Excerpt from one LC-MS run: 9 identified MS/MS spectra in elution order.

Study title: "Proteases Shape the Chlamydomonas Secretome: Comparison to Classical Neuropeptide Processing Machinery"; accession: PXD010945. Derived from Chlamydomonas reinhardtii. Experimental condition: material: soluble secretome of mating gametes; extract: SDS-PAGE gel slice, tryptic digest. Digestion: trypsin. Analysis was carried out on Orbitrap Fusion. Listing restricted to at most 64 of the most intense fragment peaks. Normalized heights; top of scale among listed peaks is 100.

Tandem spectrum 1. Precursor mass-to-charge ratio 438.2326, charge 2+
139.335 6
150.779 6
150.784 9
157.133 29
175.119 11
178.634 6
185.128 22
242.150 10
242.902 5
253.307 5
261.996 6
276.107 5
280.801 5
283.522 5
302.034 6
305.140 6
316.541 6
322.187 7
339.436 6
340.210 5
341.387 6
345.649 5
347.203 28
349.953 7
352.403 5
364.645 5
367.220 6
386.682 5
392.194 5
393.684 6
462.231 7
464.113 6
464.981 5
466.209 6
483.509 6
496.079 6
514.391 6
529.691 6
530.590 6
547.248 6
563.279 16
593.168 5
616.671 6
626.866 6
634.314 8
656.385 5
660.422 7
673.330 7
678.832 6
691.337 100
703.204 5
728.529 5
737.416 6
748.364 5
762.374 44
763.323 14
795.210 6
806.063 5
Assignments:
- y(1) +R, 175.119
- y(3) +TA, 347.203
- y(4) +D, 462.231
- y(5) +T, 563.279
- y(6) +A, 634.314
- y(7) +G, 691.337
- y(8) +A, 762.374
- b(2) +LA, 185.128
- b(3) +G, 242.150
- y(7)-H2O, 673.330
- a(2), 157.133
Suggested sequence: LAGATDTAR
Certainty: near certain
Close rivals: nothing close
Molecular formula: C35H62N12O14
Intensity explained: 50%
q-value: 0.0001
Source protein: BRO1 domain-containing protein (CHLRE_01g004350v5, A0A2K3E4X9)
Location: 390-398

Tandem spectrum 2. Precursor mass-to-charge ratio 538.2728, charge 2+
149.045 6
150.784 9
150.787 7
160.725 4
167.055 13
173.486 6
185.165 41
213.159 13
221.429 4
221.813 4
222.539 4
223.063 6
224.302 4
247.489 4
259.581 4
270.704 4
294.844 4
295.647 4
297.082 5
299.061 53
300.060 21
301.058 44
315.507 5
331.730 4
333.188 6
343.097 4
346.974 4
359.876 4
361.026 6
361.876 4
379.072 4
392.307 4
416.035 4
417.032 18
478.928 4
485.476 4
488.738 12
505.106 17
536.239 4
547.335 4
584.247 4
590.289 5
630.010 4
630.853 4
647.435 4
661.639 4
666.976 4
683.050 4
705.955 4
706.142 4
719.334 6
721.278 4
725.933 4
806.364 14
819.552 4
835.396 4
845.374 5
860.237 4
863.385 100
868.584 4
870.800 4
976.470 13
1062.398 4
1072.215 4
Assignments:
- y(3) +ASR, 333.188
- y(5) +QE, 590.289
- y(5)^2, 295.647
- y(6) +E, 719.334
- y(7) +S, 806.364
- y(8) +G, 863.385
- y(9) +L, 976.470
- y(9)^2, 488.738
- b(2) +VL, 213.159
- y(8)-H2O, 845.374
- a(2), 185.165
Suggested sequence: VLGSEQEASR
Certainty: near certain
Close rivals: nothing close
Molecular formula: C43H74N14O18
Intensity explained: 37%
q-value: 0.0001
Source protein: arginine--tRNA ligase (CHLRE_03g143887v5, A0A2K3DV46)
Location: 560-569

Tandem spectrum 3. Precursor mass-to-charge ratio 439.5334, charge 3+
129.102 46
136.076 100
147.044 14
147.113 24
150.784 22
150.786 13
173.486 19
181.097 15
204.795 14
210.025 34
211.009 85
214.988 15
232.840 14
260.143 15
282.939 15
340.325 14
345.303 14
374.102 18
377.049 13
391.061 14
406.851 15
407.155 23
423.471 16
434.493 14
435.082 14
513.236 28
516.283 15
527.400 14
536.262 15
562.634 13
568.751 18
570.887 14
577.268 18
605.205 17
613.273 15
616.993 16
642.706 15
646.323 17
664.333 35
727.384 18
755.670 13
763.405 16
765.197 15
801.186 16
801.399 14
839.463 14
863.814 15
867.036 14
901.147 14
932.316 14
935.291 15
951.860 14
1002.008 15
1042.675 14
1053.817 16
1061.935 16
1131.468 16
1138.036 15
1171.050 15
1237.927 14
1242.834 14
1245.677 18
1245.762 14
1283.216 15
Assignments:
- y(1) +K, 147.113
- y(5), 664.333
- y(6) +V, 763.405
- y(8)^2 +DM(+15.99), 513.236
- y(9)^2 +Q, 577.268
- b(3) +YQD, 407.155
- y(1)-H2O, 129.102
- y(5)-H2O, 646.323
- y(9)-NH3^2, 568.751
- imm. Y, 136.076
Suggested sequence: YQDM(+15.99)VEEMKK
Certainty: near certain
Close rivals: nothing close
Molecular formula: C55H89N13O20S2
Intensity explained: 27%
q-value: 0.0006
Source protein: 14-3-3-like protein (erb14, Q7X7A7)
Location: 23-32

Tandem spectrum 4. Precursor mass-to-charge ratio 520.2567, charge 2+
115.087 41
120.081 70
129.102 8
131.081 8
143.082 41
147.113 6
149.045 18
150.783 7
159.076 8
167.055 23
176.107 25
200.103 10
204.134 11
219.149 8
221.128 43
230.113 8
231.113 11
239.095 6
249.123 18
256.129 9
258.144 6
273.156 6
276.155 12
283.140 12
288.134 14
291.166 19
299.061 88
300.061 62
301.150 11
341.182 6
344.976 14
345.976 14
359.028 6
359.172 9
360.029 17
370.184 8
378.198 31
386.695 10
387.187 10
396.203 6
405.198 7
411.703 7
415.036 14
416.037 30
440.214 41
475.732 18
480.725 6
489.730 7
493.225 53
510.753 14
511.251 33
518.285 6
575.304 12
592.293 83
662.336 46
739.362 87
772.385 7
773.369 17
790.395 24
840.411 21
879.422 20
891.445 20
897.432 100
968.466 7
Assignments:
- y(1) +K, 147.113
- y(2) +G, 204.134
- y(3) +S, 291.166
- y(4) +S, 378.198
- y(5) +D, 493.225
- y(6) +V, 592.293
- y(7) +F, 739.362
- y(7)^2, 370.184
- y(8) +T, 840.411
- y(9) +G, 897.432
- y(10) +A, 968.466
- b(2) +AA, 143.082
- b(3) +G, 200.103
- b(4) +T, 301.150
- y(1)-H2O, 129.102
- y(3)-H2O, 273.156
- y(6)-NH3^2, 288.134
- y(8)-H2O^2, 411.703
- y(9)-H2O, 879.422
- y(9)-H2O^2, 440.214
- y(10)-H2O^2, 475.732
- b(4)-H2O, 283.140
- a(2), 115.087
- precursor-H2O^2, 511.251
- GT-CO internal, 131.081
- GT internal, 159.076
- TF-CO internal, 221.128
- AGT internal, 230.113
- TF-H2O internal, 231.113
- TF internal, 249.123
- imm. F, 120.081
Suggested sequence: AAGTFVDSSGK
Certainty: near certain
Close rivals: nothing close
Molecular formula: C44H70N12O17
Intensity explained: 60%
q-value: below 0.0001
Source protein: Inositol polyphosphate multikinase (CHLRE_12g555450v5, A8IYR0)
Location: 36-46

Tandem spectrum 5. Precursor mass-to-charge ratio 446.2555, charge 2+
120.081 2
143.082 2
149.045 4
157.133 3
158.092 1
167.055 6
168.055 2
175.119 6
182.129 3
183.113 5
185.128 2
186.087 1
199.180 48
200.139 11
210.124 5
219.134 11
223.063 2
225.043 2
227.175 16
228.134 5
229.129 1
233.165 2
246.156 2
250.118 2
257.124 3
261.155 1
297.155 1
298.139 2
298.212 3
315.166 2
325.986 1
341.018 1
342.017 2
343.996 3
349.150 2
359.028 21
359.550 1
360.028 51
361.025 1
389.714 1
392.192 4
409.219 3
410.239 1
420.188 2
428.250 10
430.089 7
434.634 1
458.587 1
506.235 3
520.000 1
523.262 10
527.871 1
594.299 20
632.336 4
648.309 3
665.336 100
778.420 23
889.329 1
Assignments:
- y(1) +R, 175.119
- y(2) +A, 246.156
- y(3) +Y, 409.219
- y(4) +N, 523.262
- y(5) +A, 594.299
- y(6) +A, 665.336
- y(7) +L, 778.420
- y(7)^2, 389.714
- b(2) +IL, 227.175
- b(3) +A, 298.212
- y(1)-NH3, 158.092
- y(2)-NH3, 229.129
- y(3)-NH3, 392.192
- y(4)-NH3, 506.235
- y(6)-NH3, 648.309
- a(2), 199.180
- AA internal, 143.082
- LA-CO internal, 157.133
- LA internal, 185.128
- AN internal, 186.087
- AAN internal, 257.124
- ANY internal, 349.150
- AANY internal, 420.188
Suggested sequence: ILAANYAR
Certainty: near certain
Close rivals: nothing close
Molecular formula: C40H66N12O11
Intensity explained: 60%
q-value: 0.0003
Source protein: CTP synthase (CHLRE_09g406050v5, A0A2K3DF88)
Location: 384-391

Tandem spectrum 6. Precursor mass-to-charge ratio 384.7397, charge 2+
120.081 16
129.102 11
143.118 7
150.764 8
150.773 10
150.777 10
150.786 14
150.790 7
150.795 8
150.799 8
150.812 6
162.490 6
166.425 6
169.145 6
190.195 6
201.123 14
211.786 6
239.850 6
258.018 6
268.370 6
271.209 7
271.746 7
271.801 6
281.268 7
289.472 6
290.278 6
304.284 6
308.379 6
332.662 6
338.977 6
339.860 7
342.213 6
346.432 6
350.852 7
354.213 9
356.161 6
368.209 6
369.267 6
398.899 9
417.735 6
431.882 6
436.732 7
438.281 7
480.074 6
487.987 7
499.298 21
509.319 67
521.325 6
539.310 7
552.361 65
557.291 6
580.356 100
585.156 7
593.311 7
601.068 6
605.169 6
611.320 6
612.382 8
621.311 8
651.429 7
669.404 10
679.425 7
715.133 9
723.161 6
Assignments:
- b(4), 438.281
- b(5) +A, 509.319
- b(6) +A, 580.356
- b(7) +V, 679.425
- a(6), 552.361
- a(7), 651.429
Suggested sequence: RAPLAAVA
Certainty: near certain
Close rivals: nothing close
Molecular formula: C34H61N11O9
Intensity explained: 37%
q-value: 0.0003
Source protein: Glutamyl-tRNA(Gln) amidotransferase subunit A, chloroplastic/mitochondrial (GATA, A8IIN4)
Location: 526-533

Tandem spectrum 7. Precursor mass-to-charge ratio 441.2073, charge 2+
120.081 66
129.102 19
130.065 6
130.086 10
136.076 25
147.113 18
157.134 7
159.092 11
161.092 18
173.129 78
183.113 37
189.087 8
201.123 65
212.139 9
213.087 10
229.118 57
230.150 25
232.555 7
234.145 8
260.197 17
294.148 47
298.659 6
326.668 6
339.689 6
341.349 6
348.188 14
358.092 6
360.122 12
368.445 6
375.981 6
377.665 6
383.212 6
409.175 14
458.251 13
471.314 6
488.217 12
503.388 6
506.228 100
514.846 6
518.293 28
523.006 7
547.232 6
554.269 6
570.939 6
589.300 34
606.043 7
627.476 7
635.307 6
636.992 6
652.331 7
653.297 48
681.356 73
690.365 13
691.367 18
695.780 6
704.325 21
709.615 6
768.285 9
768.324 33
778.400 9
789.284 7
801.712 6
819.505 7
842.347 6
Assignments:
- y(1) +K, 147.113
- y(2) +M(+15.99), 294.148
- y(3) +D, 409.175
- y(4) +P, 506.228
- y(5) +F, 653.297
- y(6) +D, 768.324
- b(2) +LD, 229.118
- y(1)-H2O, 129.102
- y(1)-NH3, 130.086
- y(2)-CH4SO, 230.150
- y(4)-H2O, 488.217
- y(5)-CH4SO, 589.300
- y(6)-CH4SO, 704.325
- a(2), 201.123
- a(3), 348.188
- PD internal, 213.087
- PDM(+15.99) internal, 360.122
- imm. F, 120.081
Suggested sequence: LDFPDM(+15.99)K
Certainty: near certain
Close rivals: nothing close
Molecular formula: C39H60N8O13S
Intensity explained: 52%
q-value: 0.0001
Source protein: Lactoylglutathione lyase (CHLRE_04g216100v5, A0A2K3DTQ5)
Location: 97-103

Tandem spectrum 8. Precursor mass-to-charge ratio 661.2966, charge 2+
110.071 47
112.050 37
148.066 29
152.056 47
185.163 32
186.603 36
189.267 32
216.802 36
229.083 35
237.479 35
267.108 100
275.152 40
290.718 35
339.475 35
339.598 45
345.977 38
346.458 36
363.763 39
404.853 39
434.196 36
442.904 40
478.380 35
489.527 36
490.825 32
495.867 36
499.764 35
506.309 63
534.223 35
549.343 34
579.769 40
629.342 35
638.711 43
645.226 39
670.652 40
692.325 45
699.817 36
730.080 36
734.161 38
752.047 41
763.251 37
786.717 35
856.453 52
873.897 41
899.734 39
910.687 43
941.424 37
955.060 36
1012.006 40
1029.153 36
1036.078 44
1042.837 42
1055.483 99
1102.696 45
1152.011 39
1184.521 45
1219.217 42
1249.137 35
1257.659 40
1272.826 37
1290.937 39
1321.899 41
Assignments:
- y(4), 506.309
- y(9), 1055.483
- y(10) +E, 1184.521
- b(2) +HE, 267.108
- imm. H, 110.071
Suggested sequence: HESEMSDAFIR
Certainty: very likely
Close rivals: nothing close
Molecular formula: C55H84N16O20S
Intensity explained: 14%
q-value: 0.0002
Source protein: Uncharacterized protein (CHLRE_06g258700v5, A0A2K3DMK8)
Location: 113-123

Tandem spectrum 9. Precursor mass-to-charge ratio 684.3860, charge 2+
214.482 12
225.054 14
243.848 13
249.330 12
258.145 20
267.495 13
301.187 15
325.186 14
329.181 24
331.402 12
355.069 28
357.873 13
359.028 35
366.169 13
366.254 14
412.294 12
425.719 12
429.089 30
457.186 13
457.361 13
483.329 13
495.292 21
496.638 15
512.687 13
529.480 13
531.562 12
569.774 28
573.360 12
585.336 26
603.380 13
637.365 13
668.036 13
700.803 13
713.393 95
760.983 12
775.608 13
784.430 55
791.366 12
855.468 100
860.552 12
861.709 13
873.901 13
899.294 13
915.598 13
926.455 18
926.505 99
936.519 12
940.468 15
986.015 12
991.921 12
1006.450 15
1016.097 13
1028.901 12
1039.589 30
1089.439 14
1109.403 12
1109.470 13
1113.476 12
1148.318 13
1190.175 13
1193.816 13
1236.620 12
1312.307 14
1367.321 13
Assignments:
- y(5), 585.336
- y(7) +GA, 713.393
- y(8) +A, 784.430
- y(9) +A, 855.468
- y(10) +A, 926.505
- y(11) +L, 1039.589
- b(3) +SVA, 258.145
- b(4) +A, 329.181
- b(6)-H2O, 495.292
- b(8)-H2O, 637.365
- a(4), 301.187
Suggested sequence: SVAALAAAGAPLEAR
Certainty: near certain
Close rivals: nothing close
Molecular formula: C59H102N18O19
Intensity explained: 40%
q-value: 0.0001
Source protein: Uncharacterized protein (CHLRE_01g001650v5, A0A2K3E4Q6)
Location: 291-305